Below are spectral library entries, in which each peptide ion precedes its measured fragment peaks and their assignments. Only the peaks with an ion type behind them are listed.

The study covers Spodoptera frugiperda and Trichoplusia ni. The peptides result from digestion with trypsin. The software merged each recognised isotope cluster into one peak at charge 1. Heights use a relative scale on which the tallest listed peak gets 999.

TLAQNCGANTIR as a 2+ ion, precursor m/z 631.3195
175.119;83 y1
187.144;693 a2
200.103;112 internal AQ
215.139;401 b2
286.177;36 b3
288.203;21 y2
479.733;69 y9-H2O++
480.227;31 y9-NH3++
486.267;21 y4-NH3
503.300;30 y4
574.329;32 y5
734.363;276 y7
831.377;40 y8-NH3
848.406;999 y8
959.439;191 y9-NH3
976.460;501 y9
1030.474;89 y10-NH3
1047.501;948 y10
1261.628;800 prec
Certainty: almost certain, 99%

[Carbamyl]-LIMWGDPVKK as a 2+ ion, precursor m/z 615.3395
129.102;305 a1
157.097;339 b1
270.182;683 b2
275.210;79 y2
325.224;74 internal PVK
401.224;110 b3
471.329;393 y4
643.378;402 y6
829.459;913 y7
960.496;999 y8
1073.584;101 y9
Certainty: highly likely, 85%

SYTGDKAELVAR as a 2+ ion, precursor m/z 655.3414
175.119;228 y1
223.108;578 a2
251.103;186 b2
479.773;147 y9++
587.349;138 y5
646.340;184 prec-H2O++
658.393;402 y6
786.476;215 y7
958.533;333 y9
1059.578;999 y10
Certainty: almost certain, 99%

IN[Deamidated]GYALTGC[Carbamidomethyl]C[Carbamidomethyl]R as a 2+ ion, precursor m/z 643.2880
136.076;187 Y immonium
175.120;51 y1
229.119;33 b2
235.107;23 internal YA
286.140;31 b3
318.120;37 y2-NH3
336.118;249 internal N[Deamidated]GY
407.158;254 internal N[Deamidated]GYA
520.241;73 b5
552.201;351 y4
653.249;951 y5
766.333;871 y6
837.371;879 y7
1000.438;183 y8
1057.462;317 y9
1155.471;51 y10-NH3
1172.485;999 y10
Certainty: almost certain, 99%

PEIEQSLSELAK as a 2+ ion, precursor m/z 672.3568
129.102;81 y1-H2O
130.087;55 y1-NH3
147.113;124 y1
199.072;35 internal SE-H2O
199.108;570 a2
200.140;43 y2-H2O
215.140;82 internal EI-CO
217.082;53 internal SE
218.150;180 y2
227.103;999 b2
240.099;32 internal EQ-H2O
243.135;69 internal EI
258.109;35 internal EQ
327.130;43 internal EQS-H2O
330.167;57 internal LSE
331.234;136 y3
340.187;223 b3
345.142;27 internal EQS
371.194;38 internal IEQ
417.199;28 internal SLSE
458.225;35 internal IEQS
460.278;86 y4
469.231;145 b4
530.286;37 y5-NH3
547.310;229 y5
597.287;66 b5
660.396;106 y6
666.309;61 b6-H2O
684.322;52 b6
747.427;327 y7
857.473;30 y8-H2O
858.458;216 y8-NH3
875.486;232 y8
986.512;112 y9-H2O
995.467;38 b9-H2O
1004.527;546 y9
1013.485;86 b9
1100.583;42 y10-NH3
1117.611;639 y10
1246.650;282 y11
1343.708;224 prec
Certainty: almost certain, 99%